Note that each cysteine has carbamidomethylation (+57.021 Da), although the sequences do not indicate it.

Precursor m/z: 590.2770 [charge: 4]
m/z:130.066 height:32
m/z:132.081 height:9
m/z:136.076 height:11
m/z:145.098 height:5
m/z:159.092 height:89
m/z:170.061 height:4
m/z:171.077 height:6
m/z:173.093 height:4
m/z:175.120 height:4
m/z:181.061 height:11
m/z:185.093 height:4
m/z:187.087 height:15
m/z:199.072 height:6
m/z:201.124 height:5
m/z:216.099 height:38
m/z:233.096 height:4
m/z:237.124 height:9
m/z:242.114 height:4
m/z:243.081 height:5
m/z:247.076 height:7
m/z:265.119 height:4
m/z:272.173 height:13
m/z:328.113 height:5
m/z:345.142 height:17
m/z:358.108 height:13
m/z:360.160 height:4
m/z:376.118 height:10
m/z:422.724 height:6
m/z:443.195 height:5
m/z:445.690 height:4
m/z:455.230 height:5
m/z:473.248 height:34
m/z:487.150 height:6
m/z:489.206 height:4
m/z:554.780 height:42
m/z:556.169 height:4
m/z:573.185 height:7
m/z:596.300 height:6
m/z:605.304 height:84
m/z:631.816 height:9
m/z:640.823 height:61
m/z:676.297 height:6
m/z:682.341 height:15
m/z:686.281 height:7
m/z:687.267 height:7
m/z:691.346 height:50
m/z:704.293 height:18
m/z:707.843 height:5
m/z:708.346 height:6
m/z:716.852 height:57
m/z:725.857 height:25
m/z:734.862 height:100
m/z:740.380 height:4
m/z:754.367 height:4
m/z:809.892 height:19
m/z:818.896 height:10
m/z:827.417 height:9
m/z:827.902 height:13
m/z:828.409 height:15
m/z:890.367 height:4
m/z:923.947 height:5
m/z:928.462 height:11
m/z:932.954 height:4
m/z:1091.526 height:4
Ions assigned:
| m/z | ion |
|---|---|
| 175.12 | y1+ +R |
| 272.17 | y2+ +P |
| 422.72 | y7++ |
| 473.25 | y8++ +T |
| 554.78 | y9++ +Y |
| 605.30 | y10++ +T |
| 640.82 | y11++ +A |
| 691.35 | y12++ +T |
| 734.86 | y13++ +S |
| 827.90 | y14++ +W |
| 216.10 | b2+ +SQ |
| 345.14 | b3+ +E |
| 704.29 | b6+ +MDL |
| 890.37 | b7+ +W |
| 740.38 | y6-NH3+ |
| 827.42 | y7-NH3+ |
| 928.46 | y8-NH3+ |
| 1091.53 | y9-NH3+ |
| 596.30 | y10-H2O++ |
| 631.82 | y11-H2O++ |
| 682.34 | y12-H2O++ |
| 725.86 | y13-H2O++ |
| 818.90 | y14-H2O++ |
| 932.95 | y16-H2O++ |
| 199.07 | b2-NH3+ |
| 328.11 | b3-NH3+ |
| 686.28 | b6-H2O+ |
| 687.27 | b6-NH3+ |
| 676.30 | a6+ |
| 145.10 | internal TA-CO |
| 173.09 | internal TA |
| 237.12 | internal TY-CO |
| 247.08 | internal MD |
| 265.12 | internal TY |
| 358.11 | internal EMD-H2O |
| 360.16 | internal MDL |
| 376.12 | internal EMD |
| 489.21 | internal EMDL |
| 136.08 | immonium Y |
| 159.09 | immonium W |
| 828.41 | y14++ isotope |
Best match: SQEMDLWSTATYTSSQNRPR
Assignment confidence: very high
Other possibilities: nothing close
Bonds covered: 12 of 19
Protein's organism: Homo sapiens
Measured neutral mass: 2357.079 Da
Order not shown by the fragments: S1-Q2, M4-L6, S14-R18

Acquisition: The sample is from Homo sapiens. Digestion enzyme: trypsin. Fragmentation by HCD.